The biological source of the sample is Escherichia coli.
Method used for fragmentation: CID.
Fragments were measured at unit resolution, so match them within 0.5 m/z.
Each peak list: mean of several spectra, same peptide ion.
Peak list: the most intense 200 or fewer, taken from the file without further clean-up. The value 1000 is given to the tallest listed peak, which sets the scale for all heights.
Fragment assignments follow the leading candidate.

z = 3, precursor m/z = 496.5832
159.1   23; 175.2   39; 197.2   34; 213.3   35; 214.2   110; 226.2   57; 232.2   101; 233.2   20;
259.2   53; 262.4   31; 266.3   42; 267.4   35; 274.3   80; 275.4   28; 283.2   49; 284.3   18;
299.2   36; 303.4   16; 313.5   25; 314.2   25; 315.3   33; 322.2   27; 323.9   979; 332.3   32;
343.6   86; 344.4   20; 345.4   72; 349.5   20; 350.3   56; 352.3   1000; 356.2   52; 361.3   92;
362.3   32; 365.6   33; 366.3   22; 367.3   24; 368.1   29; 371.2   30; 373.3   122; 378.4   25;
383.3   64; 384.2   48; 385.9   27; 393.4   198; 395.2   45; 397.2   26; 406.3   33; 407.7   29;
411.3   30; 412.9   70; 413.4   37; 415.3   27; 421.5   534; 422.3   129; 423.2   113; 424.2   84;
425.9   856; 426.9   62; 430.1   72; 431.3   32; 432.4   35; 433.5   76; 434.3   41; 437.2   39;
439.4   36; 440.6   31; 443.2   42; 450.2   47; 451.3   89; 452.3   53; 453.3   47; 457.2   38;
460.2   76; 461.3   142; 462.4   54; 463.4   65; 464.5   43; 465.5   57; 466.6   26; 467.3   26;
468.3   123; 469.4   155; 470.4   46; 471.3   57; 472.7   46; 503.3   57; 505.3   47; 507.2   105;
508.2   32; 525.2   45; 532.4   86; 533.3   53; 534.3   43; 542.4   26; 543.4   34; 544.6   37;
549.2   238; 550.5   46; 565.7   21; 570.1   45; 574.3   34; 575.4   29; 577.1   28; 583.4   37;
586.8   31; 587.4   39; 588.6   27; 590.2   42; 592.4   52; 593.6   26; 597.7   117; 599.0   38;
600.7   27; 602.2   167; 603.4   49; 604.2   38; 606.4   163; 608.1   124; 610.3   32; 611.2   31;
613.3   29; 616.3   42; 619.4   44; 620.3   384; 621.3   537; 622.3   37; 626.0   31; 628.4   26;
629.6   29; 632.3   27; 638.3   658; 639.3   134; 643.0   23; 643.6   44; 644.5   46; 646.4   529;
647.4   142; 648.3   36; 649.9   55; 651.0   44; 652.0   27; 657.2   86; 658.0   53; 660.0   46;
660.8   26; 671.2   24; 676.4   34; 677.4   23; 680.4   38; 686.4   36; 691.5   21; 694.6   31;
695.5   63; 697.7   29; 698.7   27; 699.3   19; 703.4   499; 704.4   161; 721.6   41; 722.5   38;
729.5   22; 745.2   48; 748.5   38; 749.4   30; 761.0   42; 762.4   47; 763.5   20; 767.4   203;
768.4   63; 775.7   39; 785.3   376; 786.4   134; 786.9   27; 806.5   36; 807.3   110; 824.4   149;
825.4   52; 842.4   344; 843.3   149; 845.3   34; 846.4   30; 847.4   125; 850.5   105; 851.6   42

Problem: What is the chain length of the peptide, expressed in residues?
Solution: It has 12 residues.

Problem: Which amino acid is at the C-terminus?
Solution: Residue: arginine (R).

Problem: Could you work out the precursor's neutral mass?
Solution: It comes to 1486.728 Da, via (m/z − 1.00728) × 3.

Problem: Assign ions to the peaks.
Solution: y2 (274.3); y4 (549.2); y5 (646.4); y5++ (323.9); y6 (703.4); y6++ (352.3); y7 (850.5); y7++ (425.9); y10++ (606.4); b4 (525.2); b5 (638.3); b6 (785.3); b6++ (393.4); b7 (842.4); b10++ (608.1); b11++ (657.2); b4-H2O (507.2); b5-H2O (620.3); b6-H2O (767.4); b7-H2O (824.4); b8-H2O++ (461.3); b7++ or y3 (421.5); b4-H2O 13C (508.2); b5 13C (639.3); y5 13C (647.4); y6 13C (704.4); b6-H2O 13C (768.4); b6 13C (786.4); b7-H2O 13C (825.4); b7 13C (843.3); y7 13C (851.6)

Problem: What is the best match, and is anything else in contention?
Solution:
1) EM[+15.9949]FTLFGPQFVR: 0.99